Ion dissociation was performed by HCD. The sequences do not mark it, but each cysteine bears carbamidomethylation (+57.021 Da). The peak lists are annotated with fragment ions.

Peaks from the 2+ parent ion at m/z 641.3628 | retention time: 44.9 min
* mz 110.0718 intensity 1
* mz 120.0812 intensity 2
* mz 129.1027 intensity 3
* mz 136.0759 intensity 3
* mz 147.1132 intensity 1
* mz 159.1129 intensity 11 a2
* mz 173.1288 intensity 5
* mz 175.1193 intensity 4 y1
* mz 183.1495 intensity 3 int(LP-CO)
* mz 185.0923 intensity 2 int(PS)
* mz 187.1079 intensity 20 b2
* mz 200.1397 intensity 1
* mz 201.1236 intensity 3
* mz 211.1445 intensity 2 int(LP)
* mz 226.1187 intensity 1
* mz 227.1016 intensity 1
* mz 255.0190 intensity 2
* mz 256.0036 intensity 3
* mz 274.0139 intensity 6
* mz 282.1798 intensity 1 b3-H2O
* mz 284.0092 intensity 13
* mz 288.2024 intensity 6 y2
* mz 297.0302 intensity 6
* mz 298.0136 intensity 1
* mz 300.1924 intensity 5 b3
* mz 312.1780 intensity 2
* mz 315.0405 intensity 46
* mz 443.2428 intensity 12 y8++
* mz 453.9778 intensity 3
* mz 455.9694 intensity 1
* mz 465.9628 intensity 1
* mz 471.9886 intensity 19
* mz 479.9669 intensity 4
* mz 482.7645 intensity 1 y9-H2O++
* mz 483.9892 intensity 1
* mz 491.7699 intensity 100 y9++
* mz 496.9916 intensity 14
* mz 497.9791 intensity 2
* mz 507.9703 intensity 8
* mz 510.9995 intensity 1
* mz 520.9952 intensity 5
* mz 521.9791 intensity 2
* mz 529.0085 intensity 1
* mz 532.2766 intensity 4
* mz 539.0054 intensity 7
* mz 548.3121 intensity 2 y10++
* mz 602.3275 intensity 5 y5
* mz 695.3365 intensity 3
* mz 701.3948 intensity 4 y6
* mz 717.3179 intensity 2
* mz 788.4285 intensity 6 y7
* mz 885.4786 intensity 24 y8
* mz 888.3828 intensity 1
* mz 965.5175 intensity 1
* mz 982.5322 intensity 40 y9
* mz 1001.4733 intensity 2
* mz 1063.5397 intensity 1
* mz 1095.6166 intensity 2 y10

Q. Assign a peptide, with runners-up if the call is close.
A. SVLPPSVANELR, 99%